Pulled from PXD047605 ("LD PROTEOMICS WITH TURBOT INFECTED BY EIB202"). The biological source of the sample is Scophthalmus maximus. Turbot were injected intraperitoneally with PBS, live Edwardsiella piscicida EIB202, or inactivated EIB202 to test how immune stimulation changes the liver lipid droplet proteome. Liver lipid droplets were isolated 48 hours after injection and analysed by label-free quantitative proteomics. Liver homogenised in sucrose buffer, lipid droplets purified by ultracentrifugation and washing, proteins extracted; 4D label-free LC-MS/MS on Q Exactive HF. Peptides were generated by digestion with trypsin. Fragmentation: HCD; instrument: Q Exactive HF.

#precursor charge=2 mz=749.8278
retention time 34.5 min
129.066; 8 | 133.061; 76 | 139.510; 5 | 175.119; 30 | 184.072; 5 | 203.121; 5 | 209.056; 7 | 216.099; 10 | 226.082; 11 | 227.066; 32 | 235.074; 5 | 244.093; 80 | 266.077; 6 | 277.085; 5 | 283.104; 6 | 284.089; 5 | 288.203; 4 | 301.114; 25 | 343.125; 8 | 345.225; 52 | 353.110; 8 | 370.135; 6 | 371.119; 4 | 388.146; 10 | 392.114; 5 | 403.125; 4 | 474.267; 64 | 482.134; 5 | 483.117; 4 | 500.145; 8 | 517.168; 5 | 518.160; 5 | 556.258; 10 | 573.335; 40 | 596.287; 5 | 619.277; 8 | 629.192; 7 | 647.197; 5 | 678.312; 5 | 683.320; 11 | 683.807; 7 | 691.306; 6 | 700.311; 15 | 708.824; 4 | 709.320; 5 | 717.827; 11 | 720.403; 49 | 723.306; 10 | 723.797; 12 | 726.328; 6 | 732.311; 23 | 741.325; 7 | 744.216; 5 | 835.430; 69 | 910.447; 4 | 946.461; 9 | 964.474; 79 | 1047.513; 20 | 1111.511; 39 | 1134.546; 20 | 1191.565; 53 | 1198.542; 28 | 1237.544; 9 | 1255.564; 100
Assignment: DQGSM(ox)EDFVEGLR
How sure: 0.99
Calculated mass: 1497.6406 Da; Precursor mass error: +0.3 ppm; Intensity explained: 77%
Annotated peaks: 175.119 y1, 216.099 a2, 226.082 b2-H2O, 227.066 b2-NH3, 235.074 int(SM(ox)), 244.093 b2, 277.085 int(M(ox)E), 283.104 b3-H2O, 284.089 b3-NH3, 288.203 y2, 301.114 b3, 345.225 y3, 370.135 b4-H2O, 371.119 b4-NH3, 388.146 b4, 392.114 int(M(ox)ED), 474.267 y4, 517.168 b5-H2O, 518.160 b5-NH3, 556.258 y9++, 573.335 y5, 619.277 y11-H2O++, 647.197 b6-NH3, 683.807 y12-NH3++, 717.827 precursor-CH4SO++, 720.403 y6, 835.430 y7, 946.461 y8-H2O, 964.474 y8, 1047.513 y9-CH4SO, 1111.511 y9, 1134.546 y10-CH4SO, 1191.565 y11-CH4SO, 1198.542 y10, 1237.544 y11-H2O, 1255.564 y11